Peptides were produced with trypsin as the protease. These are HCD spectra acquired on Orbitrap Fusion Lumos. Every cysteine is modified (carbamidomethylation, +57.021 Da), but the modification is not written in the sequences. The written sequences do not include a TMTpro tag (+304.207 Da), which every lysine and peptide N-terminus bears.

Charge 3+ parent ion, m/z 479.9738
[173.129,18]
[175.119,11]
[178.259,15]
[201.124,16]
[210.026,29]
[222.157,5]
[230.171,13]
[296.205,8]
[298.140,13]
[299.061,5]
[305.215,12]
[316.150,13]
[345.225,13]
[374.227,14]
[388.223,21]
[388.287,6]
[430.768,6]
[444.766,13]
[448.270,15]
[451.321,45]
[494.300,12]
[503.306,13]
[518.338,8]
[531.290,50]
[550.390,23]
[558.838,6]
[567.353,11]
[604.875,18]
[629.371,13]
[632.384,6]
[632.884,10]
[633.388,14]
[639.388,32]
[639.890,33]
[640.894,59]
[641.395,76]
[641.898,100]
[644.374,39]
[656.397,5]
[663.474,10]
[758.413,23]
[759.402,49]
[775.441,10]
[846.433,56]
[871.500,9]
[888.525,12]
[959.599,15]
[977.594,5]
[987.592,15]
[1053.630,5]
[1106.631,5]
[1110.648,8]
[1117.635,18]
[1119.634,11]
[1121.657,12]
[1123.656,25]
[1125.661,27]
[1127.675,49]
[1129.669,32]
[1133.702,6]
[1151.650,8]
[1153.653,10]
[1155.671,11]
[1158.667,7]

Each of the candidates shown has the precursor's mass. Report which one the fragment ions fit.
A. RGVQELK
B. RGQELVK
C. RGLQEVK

B, namely RGQELVK. b and y ions matched to peaks: 5 for A, 11 for B and 8 for C.

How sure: almost certain
Peak identities:
  305.215 tag ion
  388.223 b4++
  444.766 b5++
  451.321 y1+
  494.300 b6++
  518.338 b2+
  550.390 y2+
  629.371 b3-NH3+
  663.474 y3+
  758.413 b4-NH3+
  775.441 b4+
  871.500 b5-NH3+
  888.525 b5+
  959.599 a6+
  977.594 y6+
  987.592 b6+